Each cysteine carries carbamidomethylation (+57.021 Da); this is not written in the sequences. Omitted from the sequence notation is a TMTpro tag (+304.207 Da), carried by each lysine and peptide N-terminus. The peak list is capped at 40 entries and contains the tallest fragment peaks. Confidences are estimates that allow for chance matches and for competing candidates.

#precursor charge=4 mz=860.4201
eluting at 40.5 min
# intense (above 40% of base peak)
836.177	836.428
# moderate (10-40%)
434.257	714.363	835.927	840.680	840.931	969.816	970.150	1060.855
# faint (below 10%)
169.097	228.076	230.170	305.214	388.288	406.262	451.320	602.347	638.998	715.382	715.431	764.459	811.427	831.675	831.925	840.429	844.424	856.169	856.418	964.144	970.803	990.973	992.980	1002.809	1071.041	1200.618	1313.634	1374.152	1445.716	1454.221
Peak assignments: 305.214 whole tag, 406.262 a1, 434.257 b1, 451.320 y1, 602.347 b3, 638.998 y15^3, 714.363 y17^3, 715.382 y11^2, 715.431 b4, 764.459 y4-NH3, 835.927 prec-H3PO4^4, 836.177 prec-H3PO4^4 M+1, 836.428 prec-H3PO4^4 M+2, 844.424 y13^2, 856.169 prec-NH3^4, 856.418 prec-NH3^4 M+1, 1071.041 y17^2, 1200.618 b9-H3PO4, 1313.634 y22-H3PO4^2, 1454.221 y25-H3PO4^2
Candidates:
1. EPAISSQNS(ph)PEAREESSSSSNVSSRK (40%)
2. EPAIS(ph)SQNSPEAREESSSSSNVSSRK (30%)
3. EPAISS(ph)QNSPEAREESSSSSNVSSRK (20%)
Protein match: Transcription elongation factor A protein 1 (Tcea1, P10711) | Position in protein: 92-117 | Species: Mus musculus

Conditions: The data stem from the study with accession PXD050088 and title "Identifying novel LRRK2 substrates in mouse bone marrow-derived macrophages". The sample originates from Mus musculus. Conditions of this sample: material: bone marrow-derived macrophages. Cleavage enzyme: trypsin. Recorded with HCD fragmentation (instrument: Orbitrap Eclipse).